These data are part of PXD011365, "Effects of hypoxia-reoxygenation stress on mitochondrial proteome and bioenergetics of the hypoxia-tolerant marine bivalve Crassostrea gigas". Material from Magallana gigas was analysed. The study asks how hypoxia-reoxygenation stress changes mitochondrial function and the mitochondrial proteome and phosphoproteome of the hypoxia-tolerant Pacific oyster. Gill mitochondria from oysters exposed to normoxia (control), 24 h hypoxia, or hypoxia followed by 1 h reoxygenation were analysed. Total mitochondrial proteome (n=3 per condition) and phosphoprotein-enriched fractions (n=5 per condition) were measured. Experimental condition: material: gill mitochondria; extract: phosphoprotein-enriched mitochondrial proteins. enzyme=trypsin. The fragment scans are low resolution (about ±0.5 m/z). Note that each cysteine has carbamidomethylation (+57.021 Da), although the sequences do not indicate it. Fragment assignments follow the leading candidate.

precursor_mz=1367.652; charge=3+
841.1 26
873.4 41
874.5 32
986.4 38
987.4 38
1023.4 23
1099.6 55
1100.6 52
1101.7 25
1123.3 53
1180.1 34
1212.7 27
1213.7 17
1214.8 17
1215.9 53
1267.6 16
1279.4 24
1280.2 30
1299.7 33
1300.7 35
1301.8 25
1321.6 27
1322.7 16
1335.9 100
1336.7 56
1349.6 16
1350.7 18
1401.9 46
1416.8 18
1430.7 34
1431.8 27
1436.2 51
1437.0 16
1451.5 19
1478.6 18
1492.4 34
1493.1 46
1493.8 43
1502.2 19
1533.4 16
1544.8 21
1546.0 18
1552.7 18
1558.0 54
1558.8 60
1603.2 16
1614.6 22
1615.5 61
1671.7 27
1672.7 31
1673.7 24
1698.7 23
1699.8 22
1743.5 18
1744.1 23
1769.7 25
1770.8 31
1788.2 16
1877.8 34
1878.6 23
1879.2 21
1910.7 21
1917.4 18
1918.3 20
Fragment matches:
* 873.4 = y7
* 986.4 = y8
* 1023.4 = b17(2+)
* 1099.6 = y9
* 1123.3 = b19(2+)
* 1180.1 = b20(2+)
* 1212.7 = y10
* 1213.7 = y10 13C
* 1215.9 = b21(2+)
* 1299.7 = y11
* 1321.6 = y34(3+)
* 1335.9 = b23(2+)
* 1401.9 = b24(2+)
* 1430.7 = y12
* 1431.8 = y12 13C
* 1436.2 = b25-H2O(2+)
* 1451.5 = b12
* 1552.7 = b13
* 1614.6 = b28(2+)
* 1671.7 = b29(2+) or a14
* 1770.8 = b15
* 1877.8 = b32(2+)
* 1917.4 = y33(2+)
Potential peptides:
#1 [+42.0106]-PEPEHM[+15.9949]EEGEVETFAFQAEIAQLMSLIINTFYSNK - strong
Chemical formula: C183H274N42O61S2 | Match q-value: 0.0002 | Order not shown by the fragments: P3-E12, F14-A15, F16-Q17, A18-E19, Q22-L23, N29-Y32, S33-K35